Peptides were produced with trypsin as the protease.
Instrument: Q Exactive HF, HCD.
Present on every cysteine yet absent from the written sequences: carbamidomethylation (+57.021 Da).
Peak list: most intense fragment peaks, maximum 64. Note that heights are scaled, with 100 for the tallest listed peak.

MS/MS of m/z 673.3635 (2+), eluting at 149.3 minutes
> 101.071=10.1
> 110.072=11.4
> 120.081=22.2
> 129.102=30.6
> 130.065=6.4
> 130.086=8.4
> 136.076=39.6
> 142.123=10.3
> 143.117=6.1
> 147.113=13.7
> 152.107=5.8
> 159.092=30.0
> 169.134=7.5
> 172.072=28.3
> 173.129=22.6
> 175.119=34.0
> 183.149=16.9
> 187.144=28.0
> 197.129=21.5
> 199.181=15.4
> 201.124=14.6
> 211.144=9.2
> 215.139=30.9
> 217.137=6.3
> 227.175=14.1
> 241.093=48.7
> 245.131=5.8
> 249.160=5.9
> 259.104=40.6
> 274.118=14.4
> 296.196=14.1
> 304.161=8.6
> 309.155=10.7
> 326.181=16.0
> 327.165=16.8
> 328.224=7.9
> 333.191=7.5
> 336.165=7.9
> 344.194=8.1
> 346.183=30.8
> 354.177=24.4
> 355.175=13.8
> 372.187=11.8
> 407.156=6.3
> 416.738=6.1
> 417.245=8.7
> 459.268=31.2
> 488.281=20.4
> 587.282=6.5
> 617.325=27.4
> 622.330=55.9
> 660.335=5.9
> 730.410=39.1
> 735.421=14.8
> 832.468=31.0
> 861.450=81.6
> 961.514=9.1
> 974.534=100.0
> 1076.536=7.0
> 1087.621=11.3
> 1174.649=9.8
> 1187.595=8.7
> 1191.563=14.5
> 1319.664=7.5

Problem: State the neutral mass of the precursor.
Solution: Neutral mass: 1344.712 Da; formula: (m/z − 1.00728) × 2.

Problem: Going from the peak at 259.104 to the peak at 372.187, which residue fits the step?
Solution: That is a gap of 113.083, so it matches leucine or isoleucine (L/I) (residue mass 113.084).

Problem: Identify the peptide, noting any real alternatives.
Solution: GNSIIMLEALER
Probability: 99%

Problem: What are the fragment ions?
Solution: 974.534 -> y8, 861.450 -> y7, 241.093 -> b3-H2O, 259.104 -> b3, 730.410 -> y6, 175.119 -> y1, 172.072 -> b2, 617.325 -> y5, 354.177 -> b4-H2O, 488.281 -> y4, 372.187 -> b4, 1087.621 -> y9, 1174.649 -> y10, 417.245 -> y3, 304.161 -> y2, 344.194 -> a4
Probable second peptide in the scan: LTVSWLKDDEPLYIGNR/3 at m/z 673.69, with 215.139 -> b2, 346.183 -> y3, 459.268 -> y4, 622.330 -> y5, 832.468 -> y7, 961.514 -> y8, 1076.536 -> y9, 1187.595 -> b10, 1191.563 -> y10, 1319.664 -> y11